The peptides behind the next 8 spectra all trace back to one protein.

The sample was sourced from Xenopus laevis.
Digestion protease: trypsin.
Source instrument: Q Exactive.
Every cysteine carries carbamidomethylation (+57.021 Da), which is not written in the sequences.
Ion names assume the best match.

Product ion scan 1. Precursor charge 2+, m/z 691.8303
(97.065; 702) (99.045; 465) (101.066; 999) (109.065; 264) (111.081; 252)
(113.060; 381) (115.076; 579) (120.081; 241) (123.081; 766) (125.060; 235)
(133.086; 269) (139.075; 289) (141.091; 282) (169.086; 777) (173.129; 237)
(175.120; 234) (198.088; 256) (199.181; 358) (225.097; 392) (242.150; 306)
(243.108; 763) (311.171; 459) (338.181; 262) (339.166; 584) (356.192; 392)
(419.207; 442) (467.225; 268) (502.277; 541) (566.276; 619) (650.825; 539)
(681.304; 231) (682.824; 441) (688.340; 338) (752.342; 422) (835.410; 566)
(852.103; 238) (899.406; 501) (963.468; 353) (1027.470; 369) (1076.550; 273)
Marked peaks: [(120.08, "immonium F"), (175.12, "y1"), (225.10, "b2-H2O"), (243.11, "b2"), (338.18, "b3-H2O"), (339.17, "b3-NH3"), (356.19, "b3"), (419.21, "y3"), (467.23, "b4-NH3"), (502.28, "y4-CH4SO"), (566.28, "y4"), (681.30, "y5"), (682.82, "precursor-H2O^2"), (688.34, "y6-CH4SO"), (752.34, "y6"), (835.41, "y7-CH4SO"), (899.41, "y7"), (963.47, "y8-CH4SO"), (1027.47, "y8"), (1076.55, "y9-CH4SO")]
Top candidate: QNIQFADFPM[Oxidation]R (99%)

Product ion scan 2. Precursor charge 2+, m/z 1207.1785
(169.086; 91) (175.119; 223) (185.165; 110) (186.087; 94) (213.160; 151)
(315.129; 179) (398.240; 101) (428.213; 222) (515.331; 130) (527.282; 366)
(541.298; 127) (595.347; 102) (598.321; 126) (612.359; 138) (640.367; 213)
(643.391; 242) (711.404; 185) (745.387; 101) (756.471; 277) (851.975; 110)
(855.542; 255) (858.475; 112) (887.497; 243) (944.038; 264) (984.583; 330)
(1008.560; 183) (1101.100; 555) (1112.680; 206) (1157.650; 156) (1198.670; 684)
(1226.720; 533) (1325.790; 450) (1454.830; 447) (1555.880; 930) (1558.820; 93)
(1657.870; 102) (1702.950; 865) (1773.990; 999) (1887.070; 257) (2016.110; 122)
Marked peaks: [(175.12, "y1"), (185.17, "a2"), (186.09, "internal GQ"), (213.16, "b2"), (315.13, "internal GQE"), (398.24, "b4"), (428.21, "internal LGQE"), (515.33, "y4"), (527.28, "b5"), (640.37, "b6"), (643.39, "y5"), (711.40, "b7"), (756.47, "y6"), (851.98, "y14^2"), (855.54, "y7"), (858.48, "b8"), (887.50, "y15^2"), (944.04, "y16^2"), (984.58, "y8"), (1008.56, "y17^2"), (1101.10, "y19^2"), (1112.68, "y9"), (1157.65, "y20^2"), (1198.67, "precursor-NH3^2"), (1226.72, "y10"), (1325.79, "y11"), (1454.83, "y12"), (1555.88, "y13"), (1558.82, "b14"), (1657.87, "b15"), (1702.95, "y14"), (1773.99, "y15"), (1887.07, "y16"), (2016.11, "y17")]
Top candidate: VLGQEIAFTEVNKEVIQNIIR (99%)

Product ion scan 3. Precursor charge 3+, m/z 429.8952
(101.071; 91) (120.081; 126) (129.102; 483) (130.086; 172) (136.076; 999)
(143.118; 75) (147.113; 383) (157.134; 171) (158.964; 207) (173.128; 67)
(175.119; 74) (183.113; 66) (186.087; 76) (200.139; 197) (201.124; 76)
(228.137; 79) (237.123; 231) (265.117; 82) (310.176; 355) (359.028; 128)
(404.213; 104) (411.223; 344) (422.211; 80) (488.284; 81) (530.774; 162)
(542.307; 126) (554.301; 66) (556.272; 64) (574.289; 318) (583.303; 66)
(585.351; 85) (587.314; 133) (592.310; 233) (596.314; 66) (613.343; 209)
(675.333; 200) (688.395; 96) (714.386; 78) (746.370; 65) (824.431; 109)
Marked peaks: [(129.10, "y1-H2O"), (130.09, "y1-NH3"), (136.08, "immonium Y"), (147.11, "y1"), (200.14, "a2"), (228.14, "b2"), (237.12, "internal TY-CO"), (265.12, "internal TY"), (310.18, "y2"), (411.22, "y3"), (530.77, "y9^2"), (542.31, "b5"), (556.27, "y4-H2O"), (574.29, "y4"), (587.31, "y10^2"), (596.31, "b6-NH3"), (613.34, "b6"), (675.33, "y5"), (714.39, "b7"), (746.37, "y6")]
Top candidate: NIRGTATYTYK (99%)

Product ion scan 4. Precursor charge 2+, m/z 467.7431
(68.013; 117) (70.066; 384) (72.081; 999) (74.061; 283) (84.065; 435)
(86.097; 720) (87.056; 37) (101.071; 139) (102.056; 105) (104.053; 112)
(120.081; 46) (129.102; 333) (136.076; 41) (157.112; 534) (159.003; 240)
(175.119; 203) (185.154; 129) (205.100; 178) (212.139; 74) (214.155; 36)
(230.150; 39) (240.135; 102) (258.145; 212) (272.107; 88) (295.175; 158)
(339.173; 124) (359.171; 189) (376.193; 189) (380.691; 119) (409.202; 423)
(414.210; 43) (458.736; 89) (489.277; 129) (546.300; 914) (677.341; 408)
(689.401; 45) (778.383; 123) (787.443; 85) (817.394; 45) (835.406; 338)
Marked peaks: [(72.08, "immonium V"), (74.06, "immonium T"), (86.10, "immonium L/I"), (87.06, "immonium N"), (104.05, "immonium M"), (129.10, "a2"), (175.12, "y1"), (230.15, "a3"), (240.14, "b3-H2O"), (258.15, "b3"), (339.17, "y6^2"), (359.17, "y3-NH3"), (376.19, "y3"), (380.69, "y7-H2O^2"), (409.20, "y8-H2O^2"), (458.74, "precursor-H2O^2"), (489.28, "y4"), (546.30, "y5"), (677.34, "y6"), (778.38, "y7"), (817.39, "y8-H2O"), (835.41, "y8")]
Top candidate: VGTMGINSR (99%)

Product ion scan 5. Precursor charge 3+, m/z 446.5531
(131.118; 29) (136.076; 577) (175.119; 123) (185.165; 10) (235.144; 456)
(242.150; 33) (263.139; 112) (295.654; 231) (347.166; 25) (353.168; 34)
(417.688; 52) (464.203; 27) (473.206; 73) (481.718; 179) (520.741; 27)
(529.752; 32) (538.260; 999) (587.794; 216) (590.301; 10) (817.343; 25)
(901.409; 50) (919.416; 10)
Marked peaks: [(136.08, "immonium Y"), (175.12, "y1"), (235.14, "a2"), (242.15, "internal LQ"), (263.14, "b2"), (295.65, "y5^2"), (347.17, "y3"), (353.17, "y6^2"), (417.69, "y7^2"), (473.21, "y8-NH3^2"), (481.72, "y8^2"), (529.75, "y9-NH3^2"), (538.26, "y9^2"), (587.79, "y10^2"), (590.30, "y5"), (817.34, "y7-NH3")]
Top candidate: YVLQEDSRGDR (99%)

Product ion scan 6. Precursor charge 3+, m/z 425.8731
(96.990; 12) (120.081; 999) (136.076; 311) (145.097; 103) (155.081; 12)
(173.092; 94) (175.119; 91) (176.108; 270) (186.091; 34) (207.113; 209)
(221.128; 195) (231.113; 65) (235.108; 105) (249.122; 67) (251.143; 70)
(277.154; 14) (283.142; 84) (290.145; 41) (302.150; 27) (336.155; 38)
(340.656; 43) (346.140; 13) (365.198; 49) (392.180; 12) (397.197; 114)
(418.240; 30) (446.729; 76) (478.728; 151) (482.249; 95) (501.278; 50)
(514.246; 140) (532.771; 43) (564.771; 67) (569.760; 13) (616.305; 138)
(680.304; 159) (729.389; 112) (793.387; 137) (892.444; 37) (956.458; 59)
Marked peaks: [(120.08, "immonium F"), (136.08, "immonium Y"), (145.10, "internal TA-CO"), (155.08, "internal TA-H2O"), (173.09, "internal TA"), (175.12, "y1"), (207.11, "internal AY-CO"), (221.13, "a2"), (231.11, "b2-H2O"), (235.11, "internal AY"), (249.12, "b2"), (251.14, "y4-CH4SO^2"), (277.15, "internal YL"), (283.14, "y4^2"), (290.15, "y2"), (302.15, "b3-H2O"), (336.16, "internal TAY"), (340.66, "y5^2"), (365.20, "y6-CH4SO^2"), (392.18, "internal YLD"), (397.20, "y6^2"), (418.24, "y3"), (446.73, "y7-CH4SO^2"), (478.73, "y7^2"), (482.25, "y8-CH4SO^2"), (501.28, "y4-CH4SO"), (514.25, "y8^2"), (532.77, "y9-CH4SO^2"), (564.77, "y9^2"), (616.31, "y5-CH4SO"), (680.30, "y5"), (729.39, "y6-CH4SO"), (793.39, "y6"), (956.46, "y7")]
Top candidate: FTAYLDM[Oxidation]KDR (99%)

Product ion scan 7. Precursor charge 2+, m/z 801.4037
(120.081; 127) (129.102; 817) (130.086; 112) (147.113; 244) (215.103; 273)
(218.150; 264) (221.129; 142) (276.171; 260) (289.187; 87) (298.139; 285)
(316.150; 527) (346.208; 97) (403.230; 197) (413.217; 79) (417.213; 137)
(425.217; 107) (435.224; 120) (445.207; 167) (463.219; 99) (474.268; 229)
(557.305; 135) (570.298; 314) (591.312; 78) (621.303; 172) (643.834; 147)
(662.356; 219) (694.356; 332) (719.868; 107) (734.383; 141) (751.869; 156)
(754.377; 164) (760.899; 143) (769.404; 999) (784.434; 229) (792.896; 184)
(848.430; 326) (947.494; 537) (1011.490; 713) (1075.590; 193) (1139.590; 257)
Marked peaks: [(120.08, "immonium F"), (129.10, "y1-H2O"), (130.09, "y1-NH3"), (147.11, "y1"), (215.10, "b2"), (218.15, "y2"), (276.17, "internal FK"), (289.19, "y3"), (298.14, "b3-H2O"), (316.15, "b3"), (346.21, "y4"), (403.23, "y5"), (435.22, "a4"), (445.21, "b4-H2O"), (463.22, "b4"), (474.27, "y6"), (557.31, "y7-CH4SO"), (570.30, "y11^2"), (591.31, "b5"), (621.30, "y7"), (643.83, "y12^2"), (662.36, "y13-CH4SO^2"), (694.36, "y13^2"), (719.87, "y14-CH4SO^2"), (734.38, "y8"), (751.87, "y14^2"), (754.38, "b6"), (769.40, "precursor-CH4SO^2"), (784.43, "y9-CH4SO"), (792.90, "precursor-NH3^2"), (848.43, "y9"), (947.49, "y10-CH4SO"), (1011.49, "y10"), (1075.59, "y11-CH4SO"), (1139.59, "y11")]
Top candidate: VDTFKYNLM[Oxidation]AGGAAK (99%)

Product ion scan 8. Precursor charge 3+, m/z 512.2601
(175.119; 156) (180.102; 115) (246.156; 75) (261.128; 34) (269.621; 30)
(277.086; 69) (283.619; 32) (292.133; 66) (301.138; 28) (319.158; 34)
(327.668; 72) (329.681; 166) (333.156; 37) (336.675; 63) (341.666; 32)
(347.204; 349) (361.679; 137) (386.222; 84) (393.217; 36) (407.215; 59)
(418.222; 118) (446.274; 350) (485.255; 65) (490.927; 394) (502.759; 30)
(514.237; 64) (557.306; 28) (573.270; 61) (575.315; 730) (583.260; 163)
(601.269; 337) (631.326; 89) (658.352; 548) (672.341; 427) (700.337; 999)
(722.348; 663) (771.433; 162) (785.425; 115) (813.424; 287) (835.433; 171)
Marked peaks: [(175.12, "y1"), (246.16, "y2"), (261.13, "internal IM[Oxidation]"), (277.09, "internal M[Oxidation]E"), (292.13, "b6-H2O^2"), (301.14, "b6^2"), (329.68, "y6-CH4SO^2"), (341.67, "b7-H2O^2"), (347.20, "y3"), (361.68, "y6^2"), (386.22, "y7-CH4SO^2"), (407.22, "b8^2"), (418.22, "y7^2"), (446.27, "y4"), (490.93, "precursor-CH4SO^3"), (502.76, "y9-NH3^2"), (514.24, "b5"), (557.31, "y5-H2O"), (573.27, "a6"), (575.32, "y5"), (583.26, "b6-H2O"), (601.27, "b6"), (658.35, "y6-CH4SO"), (672.34, "a7"), (700.34, "b7"), (722.35, "y6"), (771.43, "y7-CH4SO"), (785.43, "a8"), (813.42, "b8"), (835.43, "y7")]
Top candidate: GRDQGSVIM[Oxidation]EVTAR (99%)

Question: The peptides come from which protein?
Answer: Vitellogenin-A1 (LOC108714181, A0A1L8GLM1).